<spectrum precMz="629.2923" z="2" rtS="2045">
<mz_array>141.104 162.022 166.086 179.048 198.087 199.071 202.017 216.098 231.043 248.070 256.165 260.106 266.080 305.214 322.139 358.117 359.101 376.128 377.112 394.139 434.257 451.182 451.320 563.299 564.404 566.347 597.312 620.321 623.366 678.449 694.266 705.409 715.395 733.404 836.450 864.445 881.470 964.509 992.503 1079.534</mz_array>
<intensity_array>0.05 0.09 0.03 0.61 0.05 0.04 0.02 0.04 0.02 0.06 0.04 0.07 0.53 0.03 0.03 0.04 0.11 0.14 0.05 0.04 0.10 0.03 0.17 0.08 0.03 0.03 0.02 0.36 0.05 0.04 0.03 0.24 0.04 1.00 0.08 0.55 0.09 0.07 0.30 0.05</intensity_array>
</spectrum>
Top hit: (+304.21)-EEGLMQSC(+57.02), 99%
Modified residues: a TMTpro tag on the N-terminus and carbamidomethylation on C8; Elemental formula: C44[13C]7H85N11[15N]2O19S2; Precursor mass error: -0.1 ppm; Bond coverage: 7 of 7; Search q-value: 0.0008; Protein: Glutamate decarboxylase 2 (Gad2, P48320); Protein positions: 411-418; Specificity: one end was not made by the enzyme
Peak annotations:
y(1)	179.048
internal-QS-H2O	198.087
internal-QS	216.098
y(2)-H2O	248.070
internal-MQ	260.106
y(2)	266.080
cleaved tag	305.214
y(3)-H2O	376.128
y(3)-NH3	377.112
y(3)	394.139
b(1)	434.257
b(2)	563.299
b(3)	620.321
a(4)	705.409
b(4)-H2O	715.395
b(4)	733.404
a(5)	836.450
b(5)	864.445
a(6)	964.509
b(6)	992.503
b(7)	1079.534

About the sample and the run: Sample species: Mus musculus. Sample details: extract: streptavidin-enriched biotinylated proteins; fraction: fraction 1. Enzymatic digestion was performed using trypsin. Fragmented by HCD.